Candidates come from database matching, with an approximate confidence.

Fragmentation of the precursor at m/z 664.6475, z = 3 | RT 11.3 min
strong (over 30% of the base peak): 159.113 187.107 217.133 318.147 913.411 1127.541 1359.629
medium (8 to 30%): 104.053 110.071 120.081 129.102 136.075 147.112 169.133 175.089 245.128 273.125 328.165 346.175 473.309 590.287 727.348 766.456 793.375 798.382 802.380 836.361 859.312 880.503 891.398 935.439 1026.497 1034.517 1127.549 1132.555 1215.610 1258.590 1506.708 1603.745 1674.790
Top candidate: SVMAPFTMTIDAHTNGNGK
Posterior probability: 99%
Mods: none
Elemental formula: C84H134N24O28S2
Mass error: -1.7 ppm
Explained intensity: 69%
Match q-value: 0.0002
Observed mass: 1990.921 Da
Residues whose order the peaks leave open: S1-V2, N15-G18
Annotated peaks: 104.053 imm(M), 110.071 imm(H), 120.081 imm(F), 129.102 y(1)-H2O, 147.112 y(1), 159.113 a(2), 187.107 b(2), 245.128 y(5)²⁺, 318.147 b(3), 328.165 int PFT-H2O, 346.175 int PFT, 590.287 y(6), 727.348 y(7), 793.375 y(15)-H2O²⁺, 798.382 y(8), 802.380 y(15)²⁺, 913.411 y(9), 1026.497 y(10), 1127.541 y(11), 1258.590 y(12), 1359.629 y(13), 1506.708 y(14), 1603.745 y(15)

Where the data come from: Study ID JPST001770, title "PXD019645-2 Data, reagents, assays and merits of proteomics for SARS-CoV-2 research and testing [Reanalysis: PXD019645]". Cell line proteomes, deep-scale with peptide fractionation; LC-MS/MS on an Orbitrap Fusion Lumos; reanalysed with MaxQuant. The digest was prepared with trypsin. The data come from Orbitrap Fusion Lumos.